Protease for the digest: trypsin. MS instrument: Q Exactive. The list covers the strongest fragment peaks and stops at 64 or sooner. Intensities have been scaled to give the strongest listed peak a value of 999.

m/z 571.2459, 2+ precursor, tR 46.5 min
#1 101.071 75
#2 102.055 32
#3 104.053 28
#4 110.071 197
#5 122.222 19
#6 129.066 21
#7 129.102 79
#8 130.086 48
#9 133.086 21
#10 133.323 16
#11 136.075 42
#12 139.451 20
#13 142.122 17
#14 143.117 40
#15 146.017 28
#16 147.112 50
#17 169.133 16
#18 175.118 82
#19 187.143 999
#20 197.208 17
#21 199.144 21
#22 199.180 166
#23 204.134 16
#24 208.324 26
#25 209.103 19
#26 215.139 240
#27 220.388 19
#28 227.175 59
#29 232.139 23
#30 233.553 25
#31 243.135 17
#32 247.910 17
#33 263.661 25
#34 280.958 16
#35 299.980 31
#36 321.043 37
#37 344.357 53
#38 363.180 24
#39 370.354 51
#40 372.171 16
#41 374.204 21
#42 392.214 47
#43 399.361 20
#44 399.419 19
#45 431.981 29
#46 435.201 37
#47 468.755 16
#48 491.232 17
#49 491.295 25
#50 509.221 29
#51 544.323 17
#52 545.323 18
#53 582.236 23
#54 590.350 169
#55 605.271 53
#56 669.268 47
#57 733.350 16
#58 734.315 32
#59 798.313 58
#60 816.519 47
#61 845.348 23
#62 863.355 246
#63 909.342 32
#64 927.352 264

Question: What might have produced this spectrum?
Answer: TLEESM[Oxidation]EMR (fairly confident, 95%); else TLEESMEM[Oxidation]R (doubtful, 5%)
Too few site-determining ions to place the modification firmly.

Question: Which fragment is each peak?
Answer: 102.055 imm. E, 104.053 imm. M, 175.118 y1, 187.143 a2, 215.139 b2, 243.135 int. LE, 435.201 y3, 582.236 y4, 605.271 y5-CH4SO, 669.268 y5, 734.315 y6-CH4SO, 798.313 y6, 863.355 y7-CH4SO, 909.342 y7-H2O, 927.352 y7

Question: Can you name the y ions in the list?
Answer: y1, y3, y4, y5, y6 and y7.

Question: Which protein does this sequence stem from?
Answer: Primer terminal protein (3, P03681, Bacillus phage), residues 161 to 169.